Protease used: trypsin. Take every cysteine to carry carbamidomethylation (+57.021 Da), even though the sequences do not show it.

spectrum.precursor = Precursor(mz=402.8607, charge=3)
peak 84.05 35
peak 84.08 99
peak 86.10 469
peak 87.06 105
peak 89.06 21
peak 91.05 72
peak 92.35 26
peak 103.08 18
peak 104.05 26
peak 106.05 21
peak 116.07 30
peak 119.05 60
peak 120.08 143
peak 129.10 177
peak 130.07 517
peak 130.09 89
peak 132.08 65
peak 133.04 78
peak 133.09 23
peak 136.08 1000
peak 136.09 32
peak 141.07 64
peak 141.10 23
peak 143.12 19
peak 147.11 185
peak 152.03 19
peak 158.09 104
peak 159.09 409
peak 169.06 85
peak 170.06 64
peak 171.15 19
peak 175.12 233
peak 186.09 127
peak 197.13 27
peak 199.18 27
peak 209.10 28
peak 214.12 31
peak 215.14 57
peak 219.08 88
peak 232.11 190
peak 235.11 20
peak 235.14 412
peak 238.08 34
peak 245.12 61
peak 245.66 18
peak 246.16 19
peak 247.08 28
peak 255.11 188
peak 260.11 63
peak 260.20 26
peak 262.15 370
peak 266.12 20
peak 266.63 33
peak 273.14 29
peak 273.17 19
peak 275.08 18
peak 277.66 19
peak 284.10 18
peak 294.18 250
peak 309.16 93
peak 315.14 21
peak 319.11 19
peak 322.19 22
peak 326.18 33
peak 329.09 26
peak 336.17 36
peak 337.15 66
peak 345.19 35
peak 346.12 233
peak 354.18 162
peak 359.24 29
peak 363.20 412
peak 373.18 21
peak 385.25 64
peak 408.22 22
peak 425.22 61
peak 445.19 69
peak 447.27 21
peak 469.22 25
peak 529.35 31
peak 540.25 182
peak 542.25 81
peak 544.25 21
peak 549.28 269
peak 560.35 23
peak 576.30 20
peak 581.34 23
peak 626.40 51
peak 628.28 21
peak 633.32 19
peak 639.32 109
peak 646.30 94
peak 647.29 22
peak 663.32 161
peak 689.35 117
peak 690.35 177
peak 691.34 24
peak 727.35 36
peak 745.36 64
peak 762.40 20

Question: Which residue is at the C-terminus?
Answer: R (arginine).

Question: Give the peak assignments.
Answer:
y_1 +R 175.12
y_2 +S 262.15
y_3 +T 363.20
y_4 +W 549.28
y_5 +N 663.32
y_6 +V 762.40
b_2 +AN 186.09
b_3 +C 346.12
b_4 +V 445.19
b_5 +V 544.25
y_2-NH3 245.12
y_3-H2O 345.19
y_4-NH3++ 266.63
y_5-NH3 646.30
y_6-NH3 745.36
y_6-NH3++ 373.18
b_2-NH3 169.06
b_3-NH3 329.09
a_2 158.09
imm. N 87.06
imm. C(cam) 133.04
imm. W 159.09

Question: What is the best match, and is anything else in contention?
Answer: ANCVVNWTSR
Probability correct: 99%
Could also be: none in contention
Likely interfering peptide: IAHM[Oxidation]IPGLIAR [z=3] - y_2 246.16, b_3 322.19, y_3 359.24, b_4 469.22, y_5 529.35, y_6 626.40